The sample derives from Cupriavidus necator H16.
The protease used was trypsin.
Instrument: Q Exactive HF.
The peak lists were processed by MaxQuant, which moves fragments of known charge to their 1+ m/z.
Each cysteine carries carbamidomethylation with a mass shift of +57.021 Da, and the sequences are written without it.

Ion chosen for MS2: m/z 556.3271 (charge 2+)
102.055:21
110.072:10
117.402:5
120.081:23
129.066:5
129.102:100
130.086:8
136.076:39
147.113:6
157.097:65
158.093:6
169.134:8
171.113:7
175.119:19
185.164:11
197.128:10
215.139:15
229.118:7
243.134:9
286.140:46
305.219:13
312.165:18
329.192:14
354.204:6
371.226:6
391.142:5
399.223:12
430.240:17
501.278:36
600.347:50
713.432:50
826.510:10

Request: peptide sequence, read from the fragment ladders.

A neutral mass of 1110.640 Da follows from the precursor at m/z 556.3271 with charge 2+.

y series from the C-terminal end, starting value H2O + H+ (19.018):
y1 175.119: +156.101 = R
y3 329.192: +154.073 = possibly G + P
y4 430.240: +101.048 = T
y5 501.278: +71.038 = A
y6 600.347: +99.069 = V
y7 713.432: +113.085 = L/I
y8 826.510: +113.078 = L/I
Going from the last y ion to the whole peptide (MH+): 285.14 = possibly E + R, or V + W

b series, reading in from the N-terminus, initial value a proton (1.007):
b? 157.097: +156.090 = possibly R, or G + V
b? 286.140: +129.043 = E
b? 399.223: +113.083 = L/I

Sequence with mass gaps: <gap 156.090>ELLVAT<gap 154.073>R. Read L as L or I.

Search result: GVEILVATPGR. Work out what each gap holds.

The gap of 156.090 is GV, calculated 156.090.
The gap of 154.073 is PG, calculated 154.074.
The whole peptide comes to 1110.640 Da, against 1110.640 measured.

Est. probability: 99%
Peaks accounted for: 175.119 y1; 329.192 y3; 430.240 y4; 501.278 y5; 600.347 y6; 713.432 y7; 826.510 y8; 157.097 b2; 286.140 b3; 399.223 b4; 158.093 y1-17; 312.165 y3-17; 129.102 a2; 371.226 a4; 171.113 internal VA; 215.139 internal EI-28; 229.118 internal VE; 243.134 internal EI; 102.055 immonium E